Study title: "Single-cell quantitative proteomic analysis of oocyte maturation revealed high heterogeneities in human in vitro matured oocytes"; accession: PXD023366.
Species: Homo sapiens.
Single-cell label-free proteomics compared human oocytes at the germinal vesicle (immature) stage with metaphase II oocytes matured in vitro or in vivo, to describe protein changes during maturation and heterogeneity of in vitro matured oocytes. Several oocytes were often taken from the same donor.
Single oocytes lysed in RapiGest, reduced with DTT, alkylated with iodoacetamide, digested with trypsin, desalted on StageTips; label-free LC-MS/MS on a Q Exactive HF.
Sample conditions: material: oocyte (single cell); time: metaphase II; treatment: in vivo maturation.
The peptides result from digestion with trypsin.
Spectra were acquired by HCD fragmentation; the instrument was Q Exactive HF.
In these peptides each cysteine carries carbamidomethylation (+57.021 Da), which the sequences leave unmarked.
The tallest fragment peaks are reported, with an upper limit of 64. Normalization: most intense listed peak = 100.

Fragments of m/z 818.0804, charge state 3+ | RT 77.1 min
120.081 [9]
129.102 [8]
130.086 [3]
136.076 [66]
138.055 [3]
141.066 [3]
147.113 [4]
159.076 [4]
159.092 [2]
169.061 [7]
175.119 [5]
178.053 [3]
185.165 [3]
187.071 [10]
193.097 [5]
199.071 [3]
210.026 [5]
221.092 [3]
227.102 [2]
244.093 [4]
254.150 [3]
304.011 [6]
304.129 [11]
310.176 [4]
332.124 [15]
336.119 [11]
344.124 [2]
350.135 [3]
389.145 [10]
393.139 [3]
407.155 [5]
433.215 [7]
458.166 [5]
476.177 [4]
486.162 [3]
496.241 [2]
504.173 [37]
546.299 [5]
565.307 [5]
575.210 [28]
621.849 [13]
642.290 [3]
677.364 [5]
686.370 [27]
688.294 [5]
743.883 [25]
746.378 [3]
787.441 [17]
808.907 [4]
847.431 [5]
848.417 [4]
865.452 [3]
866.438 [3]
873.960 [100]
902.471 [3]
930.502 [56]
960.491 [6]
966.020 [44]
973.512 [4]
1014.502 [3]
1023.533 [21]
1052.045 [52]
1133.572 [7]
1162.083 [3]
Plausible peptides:
#1 EGYGDALLFDELRADQLLSNGR - high
Modifications: none; Monoisotopic mass: 2451.2030 Da; Bond coverage: 17 of 21; Taxon: Homo sapiens; Neutral mass: 2451.219 Da
Ion assignments:
120.081 [9] [immonium F]
129.102 [8] [unknown]
130.086 [3] [unknown]
136.076 [66] [immonium Y]
138.055 [3] [unknown]
141.066 [3] [unknown]
147.113 [4] [unknown]
159.076 [4] [a2]
159.092 [2] [unknown]
169.061 [7] [b2-H2O]
175.119 [5] [y1]
178.053 [3] [unknown]
185.165 [3] [unknown]
187.071 [10] [b2]
193.097 [5] [int GY-CO]
199.071 [3] [unknown]
210.026 [5] [unknown]
221.092 [3] [int GY]
227.102 [2] [unknown]
244.093 [4] [int DQ]
254.150 [3] [unknown]
304.011 [6] [unknown]
304.129 [11] [unknown]
310.176 [4] [unknown]
332.124 [15] [b3-H2O]
336.119 [11] [int YGD]
344.124 [2] [unknown]
350.135 [3] [b3]
389.145 [10] [b4-H2O]
393.139 [3] [int GYGD]
407.155 [5] [b4]
433.215 [7] [y4]
458.166 [5] [unknown]
476.177 [4] [unknown]
486.162 [3] [unknown]
496.241 [2] [unknown]
504.173 [37] [b5-H2O]
546.299 [5] [y5]
565.307 [5] [y10++]
575.210 [28] [b6-H2O]
621.849 [13] [y11++]
642.290 [3] [unknown]
677.364 [5] [y12-H2O++]
686.370 [27] [y12++]
688.294 [5] [b7-H2O]
743.883 [25] [y13++]
746.378 [3] [unknown]
787.441 [17] [y7]
808.907 [4] [y14-NH3++]
847.431 [5] [unknown]
848.417 [4] [unknown]
865.452 [3] [y15-NH3++]
866.438 [3] [unknown]
873.960 [100] [y15++]
902.471 [3] [y8]
930.502 [56] [y16++]
960.491 [6] [unknown]
966.020 [44] [y17++]
973.512 [4] [y9]
1014.502 [3] [unknown]
1023.533 [21] [y18++]
1052.045 [52] [y19++]
1133.572 [7] [y20++]
1162.083 [3] [y21++]